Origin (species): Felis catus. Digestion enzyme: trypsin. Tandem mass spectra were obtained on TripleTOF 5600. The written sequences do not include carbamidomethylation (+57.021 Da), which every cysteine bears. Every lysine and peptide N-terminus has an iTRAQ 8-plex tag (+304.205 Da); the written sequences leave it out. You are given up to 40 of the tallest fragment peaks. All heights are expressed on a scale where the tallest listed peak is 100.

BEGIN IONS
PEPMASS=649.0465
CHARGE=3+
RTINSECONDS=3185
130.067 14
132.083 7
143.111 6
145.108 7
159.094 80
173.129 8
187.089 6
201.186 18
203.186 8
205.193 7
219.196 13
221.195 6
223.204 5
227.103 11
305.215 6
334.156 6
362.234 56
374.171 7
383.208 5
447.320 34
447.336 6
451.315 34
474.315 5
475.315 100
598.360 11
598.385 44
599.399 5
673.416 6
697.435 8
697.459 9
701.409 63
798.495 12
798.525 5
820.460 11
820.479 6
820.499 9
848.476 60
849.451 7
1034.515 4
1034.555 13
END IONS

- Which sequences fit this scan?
  GIPEFWLTVFK
How sure: 0.99

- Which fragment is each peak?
  475.315 b2; 701.409 b4; 848.476 b5; 362.234 b1; 598.385 y2; 447.320 a2; 451.315 y1; 1034.555 b6; 798.495 y4; 227.103 internal PE; 697.459 y3; 374.171 internal PEF; 673.416 a4; 334.156 internal FW; 820.479 a5

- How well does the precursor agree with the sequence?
  The calculated m/z is 649.0518, so the error is -8.1 ppm.

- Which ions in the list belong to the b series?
  b1, b2, b4, b5 and b6.